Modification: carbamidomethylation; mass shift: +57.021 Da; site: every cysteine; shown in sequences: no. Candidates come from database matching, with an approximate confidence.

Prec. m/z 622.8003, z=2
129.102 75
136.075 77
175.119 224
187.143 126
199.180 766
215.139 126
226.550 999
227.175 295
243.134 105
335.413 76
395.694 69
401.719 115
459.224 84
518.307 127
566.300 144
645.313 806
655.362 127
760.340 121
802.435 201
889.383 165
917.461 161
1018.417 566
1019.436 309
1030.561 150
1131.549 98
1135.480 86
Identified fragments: 645.313 y5 | 199.180 a2 | 1018.417 y8 | 227.175 b2 | 175.119 y1 | 889.383 y7 | 215.139 IE-CO internal | 760.340 y6 | 243.134 IE internal
Likeliest peptide: IIEEDPNMQR - near certain
Chemical formula: C51H85N15O19S; Error: -0.5 ppm; Intensity explained: 51%; Bonds covered: 5 of 9; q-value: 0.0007

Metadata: Species: Fomitopsis pinicola. Proteins run briefly into SDS-PAGE, excised as a single band, trypsin digested; peptides analysed by LC-MS/MS on an Orbitrap (Q-Exactive HF / Exploris 480). Peptides were generated by digestion with trypsin. The experiment used Orbitrap Exploris 480 as its mass spectrometer.